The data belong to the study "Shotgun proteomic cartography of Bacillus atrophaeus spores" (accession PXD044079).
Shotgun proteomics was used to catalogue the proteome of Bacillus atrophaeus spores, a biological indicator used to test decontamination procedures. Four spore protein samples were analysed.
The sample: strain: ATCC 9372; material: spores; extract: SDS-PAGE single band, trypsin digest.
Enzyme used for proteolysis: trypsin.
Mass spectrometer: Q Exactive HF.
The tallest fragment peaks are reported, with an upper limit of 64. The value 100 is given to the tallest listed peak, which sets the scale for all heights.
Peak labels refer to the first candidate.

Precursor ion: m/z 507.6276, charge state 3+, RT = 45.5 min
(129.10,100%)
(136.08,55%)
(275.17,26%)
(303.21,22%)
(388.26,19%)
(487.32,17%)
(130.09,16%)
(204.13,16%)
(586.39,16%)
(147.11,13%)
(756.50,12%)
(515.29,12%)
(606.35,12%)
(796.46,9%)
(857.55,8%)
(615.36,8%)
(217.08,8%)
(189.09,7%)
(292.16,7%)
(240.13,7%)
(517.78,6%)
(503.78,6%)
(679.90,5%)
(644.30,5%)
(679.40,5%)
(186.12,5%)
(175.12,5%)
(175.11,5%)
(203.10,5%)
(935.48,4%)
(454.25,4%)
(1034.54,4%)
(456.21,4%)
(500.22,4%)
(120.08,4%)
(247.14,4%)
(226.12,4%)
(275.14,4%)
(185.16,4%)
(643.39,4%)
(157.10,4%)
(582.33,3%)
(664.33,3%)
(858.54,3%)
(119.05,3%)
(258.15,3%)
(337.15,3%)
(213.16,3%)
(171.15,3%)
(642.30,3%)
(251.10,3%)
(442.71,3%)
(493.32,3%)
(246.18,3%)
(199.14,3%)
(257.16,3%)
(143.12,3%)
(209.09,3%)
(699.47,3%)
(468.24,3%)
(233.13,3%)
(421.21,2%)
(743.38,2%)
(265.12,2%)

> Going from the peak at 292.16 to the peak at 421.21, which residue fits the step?
Gap 129.05: glutamate (E), residue mass 129.04.

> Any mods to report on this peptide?
No.

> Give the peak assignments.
{"147.11": "y1 +K", "204.13": "y2 +G", "275.17": "y3 +A", "388.26": "y4 +I", "487.32": "y5 +V", "586.39": "y6 +V", "699.47": "y7 +L", "756.50": "y8 +G", "857.55": "y9 +T", "493.32": "y10^2 +K", "615.36": "y12^2 +ED", "679.40": "y13^2 +K", "292.16": "b2 +YK", "421.21": "b3 +E", "664.33": "b5 +DK", "935.48": "b8 +TGL", "468.24": "b8^2", "1034.54": "b9 +V", "517.78": "b9^2", "129.10": "y1-H2O", "130.09": "y1-NH3", "186.12": "y2-H2O", "257.16": "y3-H2O", "258.15": "y3-NH3", "606.35": "y12-H2O^2", "275.14": "b2-NH3", "171.15": "int VV-CO", "185.16": "int LV-CO", "199.14": "int VV", "213.16": "int LV", "136.08": "imm. Y", "679.90": "y13^2 iso1"}

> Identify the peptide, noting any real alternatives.
YKEDKTGLVVIAGK
Match confidence: 0.99

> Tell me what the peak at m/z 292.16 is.
Assignment for m/z 292.16: b2, i.e. the first 2 residues (YK), charge 1+.

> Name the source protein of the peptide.
Aconitate hydratase (BATR1942_07030, A0ABM5LX00), residues 772 to 785.

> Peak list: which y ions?
y1, y2, y3, y4, y5, y6, y7, y8, y9, y10, y12 and y13.

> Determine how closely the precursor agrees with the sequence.
The expected m/z is 507.6276, making the error 0.0 ppm.